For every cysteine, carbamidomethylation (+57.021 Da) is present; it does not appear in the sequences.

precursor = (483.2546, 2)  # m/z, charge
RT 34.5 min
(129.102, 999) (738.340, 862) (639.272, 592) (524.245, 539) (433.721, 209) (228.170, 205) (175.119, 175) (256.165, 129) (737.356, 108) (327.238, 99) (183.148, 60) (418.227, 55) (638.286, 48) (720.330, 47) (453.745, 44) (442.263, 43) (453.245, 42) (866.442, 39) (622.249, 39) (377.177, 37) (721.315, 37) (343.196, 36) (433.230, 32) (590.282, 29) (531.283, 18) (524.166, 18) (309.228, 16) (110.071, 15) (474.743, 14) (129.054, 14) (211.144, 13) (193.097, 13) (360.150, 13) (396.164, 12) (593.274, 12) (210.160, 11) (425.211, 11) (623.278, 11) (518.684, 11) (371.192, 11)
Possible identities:
#1 VKVN[+0.9840]FSDR (confident)
Calculated mass: 964.4978 Da
Precursor mass error: -3.3 ppm
Precursor neutral mass: 964.495 Da
Stretches of unproven order: S6-D7
Matched peaks: y1 = 175.119, b2-H2O = 210.160, b2-NH3 = 211.144, b2 = 228.170, b3-H2O = 309.228, b3 = 327.238, internal KVN[+0.9840] = 343.196, y3-NH3 = 360.150, y3 = 377.177, y7-NH3++ = 425.211, y7++ = 433.721, b4 = 442.263, precursor-NH3++ = 474.743, y4 = 524.245, y5-NH3 = 622.249, y5 = 639.272, y6-H2O = 720.330, y6-NH3 = 721.315, y6 = 738.340, y7 = 866.442

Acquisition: This sample is of Homo sapiens origin. Proteins were proteolysed with trypsin. Precursors were fragmented using HCD.